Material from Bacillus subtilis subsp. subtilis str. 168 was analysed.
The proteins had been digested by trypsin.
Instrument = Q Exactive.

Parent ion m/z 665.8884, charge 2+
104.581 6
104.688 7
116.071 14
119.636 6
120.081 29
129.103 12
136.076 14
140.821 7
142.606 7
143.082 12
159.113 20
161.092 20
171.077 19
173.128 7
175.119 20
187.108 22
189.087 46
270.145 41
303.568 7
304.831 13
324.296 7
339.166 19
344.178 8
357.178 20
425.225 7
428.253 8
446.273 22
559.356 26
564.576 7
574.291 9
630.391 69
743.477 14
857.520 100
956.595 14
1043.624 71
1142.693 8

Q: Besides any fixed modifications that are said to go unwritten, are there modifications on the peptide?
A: None to report.

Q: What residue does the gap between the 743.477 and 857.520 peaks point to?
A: It works out to 114.043, which fits asparagine (N) (residue mass 114.043).

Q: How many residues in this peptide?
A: It has 13 residues.

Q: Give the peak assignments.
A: int VS-CO 159.113 | a2 161.092 | b2-H2O 171.077 | y1 175.119 | int VS 187.108 | b2 189.087 | b3-H2O 270.145 | b4-H2O 357.178 | y4 446.273 | y5 559.356 | y6 630.391 | y7 743.477 | y8 857.520 | y9 956.595 | y10 1043.624 | y11 1142.693

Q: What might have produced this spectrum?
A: STVSVNLAISLAR
Estimated confidence: high
Other contenders: none

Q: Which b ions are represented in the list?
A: b2.

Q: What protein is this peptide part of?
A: Iron-sulfur cluster carrier protein (salA, P50863), residues 121 to 133.

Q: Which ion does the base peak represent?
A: The identity of the m/z 857.520 peak is y8: the last 8 residues (NLAISLAR), charge 1+.